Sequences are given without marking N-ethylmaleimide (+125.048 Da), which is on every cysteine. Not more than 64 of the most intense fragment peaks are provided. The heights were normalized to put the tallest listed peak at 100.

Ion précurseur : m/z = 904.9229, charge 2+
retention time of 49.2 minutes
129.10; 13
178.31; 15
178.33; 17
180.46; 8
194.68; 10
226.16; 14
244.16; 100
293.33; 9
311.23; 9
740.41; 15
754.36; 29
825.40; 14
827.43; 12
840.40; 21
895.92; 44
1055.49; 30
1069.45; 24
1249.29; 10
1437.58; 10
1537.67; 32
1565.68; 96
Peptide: ERQNLVSCPGCGAPK
Chance of being right: 0.90
Modified residues: only the fixed ones; Elemental formula: C75H121N23O25S2; Monoisotopic mass: 1807.8345 Da; Mass error: -1.8 ppm; Cleavages seen: 5 of 14; Organism: Rhodotorula toruloides; Stretches of unproven order: R2-V6, P9-A13, P14-K15
Marked peaks: 244.16 = y2 | 754.36 = y7 | 1069.45 = y9 | 840.40 = y14++ | 740.41 = b6 | 827.43 = b7 | 1055.49 = b8 | 1565.68 = b13 | 129.10 = y1-H2O | 226.16 = y2-H2O | 895.92 = parent-H2O++

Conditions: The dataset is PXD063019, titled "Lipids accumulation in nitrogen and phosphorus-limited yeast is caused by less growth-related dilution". Species listed for the study: Yarrowia lipolytica and Rhodotorula toruloides. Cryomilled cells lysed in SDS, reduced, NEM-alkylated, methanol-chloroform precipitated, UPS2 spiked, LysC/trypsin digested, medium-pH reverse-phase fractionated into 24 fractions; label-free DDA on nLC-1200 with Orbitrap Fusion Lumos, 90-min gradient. Experimental condition: strain: IFO0880; material: cells; method: label-free data-dependent acquisition, Orbitrap Fusion Lumos. Proteins were proteolysed with trypsin. The fragments were produced by HCD.